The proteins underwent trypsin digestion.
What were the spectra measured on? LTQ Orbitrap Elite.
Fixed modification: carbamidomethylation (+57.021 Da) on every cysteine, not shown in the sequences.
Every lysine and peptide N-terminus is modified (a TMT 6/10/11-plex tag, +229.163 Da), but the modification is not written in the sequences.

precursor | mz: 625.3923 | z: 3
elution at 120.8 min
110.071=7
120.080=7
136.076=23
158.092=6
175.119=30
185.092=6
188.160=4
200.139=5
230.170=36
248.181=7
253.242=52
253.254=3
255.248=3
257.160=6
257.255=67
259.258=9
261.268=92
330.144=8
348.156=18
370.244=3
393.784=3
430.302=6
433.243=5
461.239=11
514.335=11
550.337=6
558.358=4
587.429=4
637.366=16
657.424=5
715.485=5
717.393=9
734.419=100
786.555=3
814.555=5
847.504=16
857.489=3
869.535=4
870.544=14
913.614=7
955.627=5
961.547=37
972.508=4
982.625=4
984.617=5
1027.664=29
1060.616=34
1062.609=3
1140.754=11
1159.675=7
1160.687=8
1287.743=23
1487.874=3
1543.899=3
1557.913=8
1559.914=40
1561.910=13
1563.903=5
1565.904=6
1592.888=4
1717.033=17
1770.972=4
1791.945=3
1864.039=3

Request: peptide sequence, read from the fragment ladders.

Given a precursor m/z of 625.3923 and a charge of 3+, the neutral mass equals 1873.155 Da.

The y-ion series, read from the C-terminus, with a start of 19.018 (water plus a proton):
y1 175.119: +156.101 = R
y ion 550.337: +375.218 = a gap of unknown composition
y ion 637.366: +87.029 = S
y ion 734.419: +97.053 = P
y ion 847.504: +113.085 = L/I
y ion 961.547: +114.043 = N
y ion 1060.616: +99.069 = V
y ion 1159.675: +99.059 = V
y ion 1287.743: +128.068 = Q
Delta mass, final y ion to intact peptide (MH+): 586.42 = K(+229.16) with the terminal +229.16

Beginning at a proton (1.007), read the b ions from the N-terminus:
b1 587.429: +586.422 = K(+229.16) with the terminal +229.16
b2 715.485: +128.056 = Q
b3 814.555: +99.070 = V
b5 1027.664: +213.109 = tentatively G + R, or N + V, order unknown
b6 1140.754: +113.090 = L/I

That gives KQVVNLPS[375.218 Da]R; these steps do not settle the rest. Leu and Ile weigh the same, so both are written L.

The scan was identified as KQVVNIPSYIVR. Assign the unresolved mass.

YIV accounts for the 375.218 gap (calc. 375.216).
Whole peptide: calculated 1873.155 Da, measured 1873.155.

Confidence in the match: near certain, 99%
Fragment annotation:
- immonium Y, 136.076
- y1-17, 158.092
- y1, 175.119
- internal-PS, 185.092
- intact tag, 230.170
- y2-17, 257.160
- internal-PSY-18, 330.144
- internal-PSY, 348.156
- y3-17, 370.244
- internal-IPSY, 461.239
- b5^2, 514.335
- y4, 550.337
- b1, 587.429
- y5, 637.366
- b2, 715.485
- y6-17, 717.393
- y6, 734.419
- a3, 786.555
- b3, 814.555
- y7, 847.504
- y8, 961.547
- b5, 1027.664
- y9, 1060.616
- b6, 1140.754
- y10, 1159.675
- y10 13C, 1160.687
- y11, 1287.743